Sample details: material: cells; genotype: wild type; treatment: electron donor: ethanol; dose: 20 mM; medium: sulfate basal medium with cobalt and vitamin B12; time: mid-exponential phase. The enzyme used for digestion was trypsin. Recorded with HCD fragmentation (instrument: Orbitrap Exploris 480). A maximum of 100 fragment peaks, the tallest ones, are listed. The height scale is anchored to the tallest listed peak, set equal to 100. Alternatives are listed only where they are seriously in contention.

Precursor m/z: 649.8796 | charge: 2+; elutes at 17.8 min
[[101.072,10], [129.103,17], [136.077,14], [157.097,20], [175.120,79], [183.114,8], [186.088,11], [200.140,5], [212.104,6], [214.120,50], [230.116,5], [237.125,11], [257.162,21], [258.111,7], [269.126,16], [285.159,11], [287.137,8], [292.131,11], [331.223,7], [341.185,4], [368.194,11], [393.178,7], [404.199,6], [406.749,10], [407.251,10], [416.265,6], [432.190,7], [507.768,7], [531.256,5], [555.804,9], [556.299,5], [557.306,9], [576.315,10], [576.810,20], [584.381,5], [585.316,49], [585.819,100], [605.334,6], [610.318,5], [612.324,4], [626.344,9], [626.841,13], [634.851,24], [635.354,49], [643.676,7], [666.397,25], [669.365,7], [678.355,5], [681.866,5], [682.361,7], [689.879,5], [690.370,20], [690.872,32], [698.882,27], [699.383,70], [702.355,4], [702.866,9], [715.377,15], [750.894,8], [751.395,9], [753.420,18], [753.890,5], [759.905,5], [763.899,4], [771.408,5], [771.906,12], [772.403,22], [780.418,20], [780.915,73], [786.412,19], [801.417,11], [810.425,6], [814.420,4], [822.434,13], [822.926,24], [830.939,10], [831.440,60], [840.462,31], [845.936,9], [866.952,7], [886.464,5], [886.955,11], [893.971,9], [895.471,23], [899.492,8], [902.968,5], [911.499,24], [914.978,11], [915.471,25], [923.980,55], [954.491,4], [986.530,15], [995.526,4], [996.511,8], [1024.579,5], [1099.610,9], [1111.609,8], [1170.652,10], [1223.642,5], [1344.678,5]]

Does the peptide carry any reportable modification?
Nope.

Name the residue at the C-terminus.
That is arginine (R).

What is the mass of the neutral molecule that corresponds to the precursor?
Applying (m/z − 1.00728) × 2 yields 1297.745 Da.

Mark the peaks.
y1 at 175.120 | y4 at 416.265 | y7 at 715.377 | y8 at 786.412 | y9 at 899.492 | y10 at 986.530 | y11 at 1099.610 | y12 at 1170.652 | b2 at 200.140 | b6 at 584.381 | b2-17 at 183.114

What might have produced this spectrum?
KALSIAPSDAGLR
Confidence in the match: confident
Runners-up: n/a

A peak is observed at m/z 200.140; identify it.
m/z 200.140 is identified as b2, representing the first 2 residues (KA), charge 1+.

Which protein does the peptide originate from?
Histidine kinase (C3Y92_18395, A0A4P6I4Z7, Solidesulfovibrio carbinolicus), residues 363 to 375.